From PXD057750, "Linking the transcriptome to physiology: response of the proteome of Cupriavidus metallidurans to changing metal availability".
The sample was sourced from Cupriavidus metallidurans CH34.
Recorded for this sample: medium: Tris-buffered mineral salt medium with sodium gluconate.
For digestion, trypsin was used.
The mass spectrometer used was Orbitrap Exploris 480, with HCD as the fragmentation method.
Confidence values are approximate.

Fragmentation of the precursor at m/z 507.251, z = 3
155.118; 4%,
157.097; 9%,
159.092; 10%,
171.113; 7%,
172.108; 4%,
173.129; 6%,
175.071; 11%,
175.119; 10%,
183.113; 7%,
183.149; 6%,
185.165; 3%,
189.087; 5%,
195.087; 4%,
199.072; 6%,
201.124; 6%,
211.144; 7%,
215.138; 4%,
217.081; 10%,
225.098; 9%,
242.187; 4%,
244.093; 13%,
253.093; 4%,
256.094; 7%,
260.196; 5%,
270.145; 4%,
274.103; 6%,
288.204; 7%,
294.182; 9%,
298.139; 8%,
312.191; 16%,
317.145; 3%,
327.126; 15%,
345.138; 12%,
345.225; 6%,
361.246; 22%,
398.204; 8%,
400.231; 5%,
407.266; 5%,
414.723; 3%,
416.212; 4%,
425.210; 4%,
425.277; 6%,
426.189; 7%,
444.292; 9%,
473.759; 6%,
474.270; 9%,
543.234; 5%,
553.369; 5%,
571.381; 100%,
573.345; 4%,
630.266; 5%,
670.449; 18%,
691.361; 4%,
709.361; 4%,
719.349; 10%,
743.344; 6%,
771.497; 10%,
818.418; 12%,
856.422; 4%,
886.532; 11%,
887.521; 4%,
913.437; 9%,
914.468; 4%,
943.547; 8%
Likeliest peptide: DSEELKVC(+57.02)DVGIR (prob. 90%)
Molecular formula: C62H106N18O24S | Intensity explained: 13% | Cleavages seen: 7 of 12 | Protein's organism: Cupriavidus metallidurans
Fragment assignments:
- 175.071: a2+
- 175.119: y1+
- 288.204: y2+
- 345.225: y3+
- 444.292: y4+
- 473.759: y8++
- 719.349: y6+
- 818.418: y7+
Likely also present: AGDTVPITLK, 2+, precursor 507.79. Ions: b3+ 244.093, y2+ 260.196, b4+ 345.138, y3+ 361.246, y5+ 571.381, y6+ 670.449, y7+ 771.497, y9+ 943.547